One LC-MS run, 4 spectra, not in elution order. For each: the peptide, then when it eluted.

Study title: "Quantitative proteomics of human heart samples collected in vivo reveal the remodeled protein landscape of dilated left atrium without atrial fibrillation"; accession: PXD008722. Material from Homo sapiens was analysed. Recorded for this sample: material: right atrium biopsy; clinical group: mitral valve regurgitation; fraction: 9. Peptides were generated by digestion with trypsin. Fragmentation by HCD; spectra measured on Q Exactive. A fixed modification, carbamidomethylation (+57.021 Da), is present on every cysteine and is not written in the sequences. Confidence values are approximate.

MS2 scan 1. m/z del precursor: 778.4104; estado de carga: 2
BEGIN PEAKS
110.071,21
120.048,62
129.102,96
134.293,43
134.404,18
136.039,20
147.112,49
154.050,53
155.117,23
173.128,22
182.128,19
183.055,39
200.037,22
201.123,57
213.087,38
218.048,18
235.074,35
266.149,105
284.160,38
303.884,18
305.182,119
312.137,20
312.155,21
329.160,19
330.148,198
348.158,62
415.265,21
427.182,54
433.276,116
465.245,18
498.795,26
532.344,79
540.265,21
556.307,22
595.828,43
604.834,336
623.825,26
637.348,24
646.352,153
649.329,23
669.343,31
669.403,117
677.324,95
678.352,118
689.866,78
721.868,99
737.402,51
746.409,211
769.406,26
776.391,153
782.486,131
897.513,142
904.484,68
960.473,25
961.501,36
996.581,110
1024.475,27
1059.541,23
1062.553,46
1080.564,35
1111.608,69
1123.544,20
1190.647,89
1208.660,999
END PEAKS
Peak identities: 147.112 is y1 +K | 305.182 is y3 +GT | 433.276 is y4 +K | 532.344 is y5 +V | 669.403 is y6 +H | 782.486 is y7 +L | 897.513 is y8 +D | 996.581 is y9 +V | 498.795 is y9++ | 1111.608 is y10 +D | 556.307 is y10++ | 1208.660 is y11 +P | 604.834 is y11++ | 678.352 is y12++ +M(ox) | 721.868 is y13++ +S | 201.123 is b2 +IS | 348.158 is b3 +M(ox) | 1024.475 is b9 | 1123.544 is b10 +V | 129.102 is y1-H2O | 415.265 is y4-H2O | 1190.647 is y11-H2O | 595.828 is y11-H2O++ | 646.352 is y12-CH4SO++ | 669.343 is y12-H2O++ | 689.866 is y13-CH4SO++ | 284.160 is b3-CH4SO | 330.148 is b3-H2O | 960.473 is b9-CH4SO | 1059.541 is b10-CH4SO | 173.128 is a2 | 746.409 is precursor-CH4SO++ | 769.406 is precursor-H2O++ | 213.087 is int(PD) | 235.074 is int(SM(ox)) | 312.155 is int(PDV) | 427.182 is int(PDVD) | 465.245 is int(VDLH) | 540.265 is int(PDVDL) | 677.324 is int(PDVDLH) | 110.071 is H immonium
Matches:
1. ISM(ox)PDVDLHVKGTK, 0.99
RT: 23.6 min

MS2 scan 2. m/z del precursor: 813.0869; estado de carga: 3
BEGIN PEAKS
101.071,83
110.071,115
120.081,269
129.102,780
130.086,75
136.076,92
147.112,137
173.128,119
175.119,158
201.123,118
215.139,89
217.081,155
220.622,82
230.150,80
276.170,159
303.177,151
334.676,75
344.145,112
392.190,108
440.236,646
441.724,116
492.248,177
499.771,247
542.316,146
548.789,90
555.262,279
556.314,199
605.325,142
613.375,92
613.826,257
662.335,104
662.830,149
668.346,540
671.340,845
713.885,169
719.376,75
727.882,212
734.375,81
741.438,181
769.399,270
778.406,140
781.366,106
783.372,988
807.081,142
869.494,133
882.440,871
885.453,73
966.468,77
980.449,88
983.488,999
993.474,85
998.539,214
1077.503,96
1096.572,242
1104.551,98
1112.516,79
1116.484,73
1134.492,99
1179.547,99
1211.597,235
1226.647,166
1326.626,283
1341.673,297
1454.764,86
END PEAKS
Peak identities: 175.119 is y1 +R | 303.177 is y2 +Q | 440.236 is y3 +H | 220.622 is y3++ | 555.262 is y4 +D | 668.346 is y5 +L | 334.676 is y5++ | 783.372 is y6 +D | 392.190 is y6++ | 882.440 is y7 +V | 441.724 is y7++ | 983.488 is y8 +T | 492.248 is y8++ | 1096.572 is y9 +L | 548.789 is y9++ | 1211.597 is y10 +D | 1326.626 is y11 +D | 1104.551 is y18++ | 230.150 is b2 +TK | 613.375 is b5 +NRL | 741.438 is b6 +Q | 869.494 is b7 +Q | 998.539 is b8 +E | 499.771 is b8++ | 556.314 is b9++ +L | 1226.647 is b10 +D | 613.826 is b10++ | 1341.673 is b11 +D | 671.340 is b11++ | 1454.764 is b12 +L | 727.882 is b12++ | 778.406 is b13++ +T | 885.453 is b15++ +VD | 966.468 is y8-NH3 | 662.335 is b11-H2O++ | 662.830 is b11-NH3++ | 769.399 is b13-H2O++ | 807.081 is precursor-H2O+++ | 173.128 is int(TV-CO) | 201.123 is int(TV) | 215.139 is int(LT) | 344.145 is int(LDD) | 101.071 is Q immonium | 110.071 is H immonium
Matches:
1. TKNRLQQELDDLTVDLDHQR, 0.99
RT: 51.2 min

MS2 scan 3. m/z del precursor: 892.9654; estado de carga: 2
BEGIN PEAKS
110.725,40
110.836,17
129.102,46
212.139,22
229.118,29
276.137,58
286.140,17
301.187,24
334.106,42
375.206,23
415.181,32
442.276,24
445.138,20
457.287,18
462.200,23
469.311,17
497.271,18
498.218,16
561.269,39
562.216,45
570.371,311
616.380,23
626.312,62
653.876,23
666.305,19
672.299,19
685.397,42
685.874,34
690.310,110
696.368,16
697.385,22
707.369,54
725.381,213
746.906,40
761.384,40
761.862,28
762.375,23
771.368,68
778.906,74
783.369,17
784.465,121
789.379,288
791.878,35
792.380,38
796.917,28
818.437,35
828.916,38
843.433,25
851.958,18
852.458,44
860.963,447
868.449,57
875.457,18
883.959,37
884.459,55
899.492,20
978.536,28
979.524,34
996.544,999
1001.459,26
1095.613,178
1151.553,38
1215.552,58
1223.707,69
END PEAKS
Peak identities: 301.187 is y3 +GPK | 457.287 is y4 +R | 570.371 is y5 +I | 685.397 is y6 +D | 784.465 is y7 +V | 899.492 is y8 +D | 996.544 is y9 +P | 1095.613 is y10 +V | 1223.707 is y11 +K | 685.874 is y12++ +M(ox) | 778.906 is y14++ +GE | 843.433 is y15++ +E | 229.118 is b2 +VE | 286.140 is b3 +G | 415.181 is b4 +E | 562.216 is b5 +M(ox) | 690.310 is b6 +K | 789.379 is b7 +V | 1001.459 is b9 +PD | 1215.552 is b11 +VD | 129.102 is y1-H2O | 978.536 is y9-H2O | 979.524 is y9-NH3 | 653.876 is y12-CH4SO++ | 746.906 is y14-CH4SO++ | 498.218 is b5-CH4SO | 626.312 is b6-CH4SO | 672.299 is b6-H2O | 725.381 is b7-CH4SO | 771.368 is b7-H2O | 1151.553 is b11-CH4SO | 762.375 is b14-H2O++ | 761.384 is a7 | 860.963 is precursor-CH4SO++ | 883.959 is precursor-H2O++ | 276.137 is int(M(ox)K) | 334.106 is int(GEM(ox)) | 375.206 is int(M(ox)KV) | 462.200 is int(GEM(ox)K) | 696.368 is int(PDVDIR) | 884.459 is precursor-H2O++ 13C
Matches:
1. VEGEM(ox)KVPDVDIRGPK, 0.99
RT: 25.4 min

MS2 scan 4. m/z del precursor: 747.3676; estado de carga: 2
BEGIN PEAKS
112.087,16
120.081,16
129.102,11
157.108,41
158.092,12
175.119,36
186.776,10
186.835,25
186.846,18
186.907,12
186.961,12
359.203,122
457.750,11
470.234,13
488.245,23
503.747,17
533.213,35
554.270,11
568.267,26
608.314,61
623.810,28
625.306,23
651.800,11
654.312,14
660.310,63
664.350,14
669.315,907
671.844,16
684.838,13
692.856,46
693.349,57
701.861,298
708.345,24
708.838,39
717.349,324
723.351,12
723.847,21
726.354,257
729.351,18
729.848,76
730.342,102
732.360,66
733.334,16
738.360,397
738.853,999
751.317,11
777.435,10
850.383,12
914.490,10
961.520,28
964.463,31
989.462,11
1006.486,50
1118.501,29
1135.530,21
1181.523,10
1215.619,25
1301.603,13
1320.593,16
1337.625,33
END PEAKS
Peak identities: 175.119 is y1 +R | 359.203 is y3 +PS | 488.245 is y4 +E | 961.520 is y8 | 1337.625 is y11 +CSE | 669.315 is y11++ | 533.213 is b4 | 751.317 is b6 +AF | 850.383 is b7 +V | 1006.486 is b8 +R | 503.747 is b8++ | 1135.530 is b9 +E | 568.267 is b9++ | 660.310 is b11++ +PS | 157.108 is y1-H2O | 158.092 is y1-NH3 | 470.234 is y4-H2O | 1320.593 is y11-NH3 | 989.462 is b8-NH3 | 1118.501 is b9-NH3 | 1301.603 is b11-H2O | 651.800 is b11-NH3++ | 738.360 is precursor-H2O++ | 738.853 is precursor-NH3++ | 112.087 is R-NH3 immonium | 120.081 is F immonium
Matches:
1. RCSEAFVREPSR, 0.99
RT: 12.5 min